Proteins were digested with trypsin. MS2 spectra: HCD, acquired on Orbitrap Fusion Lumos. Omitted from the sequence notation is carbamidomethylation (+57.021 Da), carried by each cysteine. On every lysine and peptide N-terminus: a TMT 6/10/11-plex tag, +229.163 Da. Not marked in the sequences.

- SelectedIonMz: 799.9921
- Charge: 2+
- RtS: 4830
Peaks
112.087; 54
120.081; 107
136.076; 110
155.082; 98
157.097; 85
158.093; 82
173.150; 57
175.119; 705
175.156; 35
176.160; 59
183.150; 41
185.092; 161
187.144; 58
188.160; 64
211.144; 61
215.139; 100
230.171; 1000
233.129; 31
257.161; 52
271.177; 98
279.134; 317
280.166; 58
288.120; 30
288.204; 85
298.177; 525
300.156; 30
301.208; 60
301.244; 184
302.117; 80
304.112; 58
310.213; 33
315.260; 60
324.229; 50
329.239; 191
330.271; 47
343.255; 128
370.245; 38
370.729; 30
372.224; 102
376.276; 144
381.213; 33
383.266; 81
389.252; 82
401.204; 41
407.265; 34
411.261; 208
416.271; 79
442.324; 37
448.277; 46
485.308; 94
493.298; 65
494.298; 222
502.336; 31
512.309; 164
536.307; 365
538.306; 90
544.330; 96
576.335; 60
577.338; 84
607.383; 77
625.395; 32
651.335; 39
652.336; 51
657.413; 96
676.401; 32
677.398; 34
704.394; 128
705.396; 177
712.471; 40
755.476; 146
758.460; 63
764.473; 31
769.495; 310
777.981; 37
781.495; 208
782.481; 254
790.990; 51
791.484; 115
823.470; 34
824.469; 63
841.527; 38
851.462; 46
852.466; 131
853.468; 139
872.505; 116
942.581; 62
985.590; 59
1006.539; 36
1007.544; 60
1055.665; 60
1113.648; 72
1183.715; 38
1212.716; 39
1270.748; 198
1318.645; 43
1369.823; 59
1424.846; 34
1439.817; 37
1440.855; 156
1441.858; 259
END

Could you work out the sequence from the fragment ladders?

Precursor m/z 799.9921 at 2+ works out to 1597.970 Da neutral mass.

The y-ion series, read from the C-terminus, with a start of 19.018 (water plus a proton):
y1 175.119: +156.101 = R
y? 841.527: +666.408 = an open gap
y? 942.581: +101.054 = T
y? 1055.665: +113.084 = L/I
y? 1183.715: +128.050 = Q
y? 1270.748: +87.033 = S
The whole peptide (MH+) lies 328.23 above the last y ion, matching V with the terminal +229.16

The b series goes from the N-terminus, and its starting value is a proton (1.007):
b1 329.239: +328.232 = V with the terminal +229.16
b2 416.271: +87.032 = S
b3 544.330: +128.059 = Q
b4 657.413: +113.083 = L/I
b5 758.460: +101.047 = T
b6 872.505: +114.045 = N
b7 985.590: +113.085 = L/I
b8 1113.648: +128.058 = Q
b9 1212.716: +99.068 = V
From the last b ion up to MH+ less water: 368.25 = an open gap

From b 1212.716, y 175.119 and the neutral mass: 212.15 = possibly L/I + V

That gives VSQLTNLQV<212.15>R; these steps do not settle the rest. Mass does not tell L from I, so L stands for either.

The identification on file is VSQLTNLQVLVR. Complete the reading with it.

Gap 212.15 -> LV (212.152)
Whole peptide: calculated 1597.972 Da, measured 1597.970.

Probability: 0.99
Fragment assignments: 230.171 intact tag, 175.119 y1, 1270.748 y11, 329.239 b1, 301.244 a1, 872.505 b6, 791.484 precursor-NH3++, 657.413 b4, 544.330 b3, 158.093 y1-NH3, 416.271 b2, 1113.648 b8, 758.460 b5, 942.581 y8, 1055.665 y9, 985.590 b7, 112.087 imm. R-NH3, 257.161 y2-NH3, 790.990 precursor-H2O++, 1212.716 b9, 370.245 y3-NH3, 1183.715 y10, 841.527 y7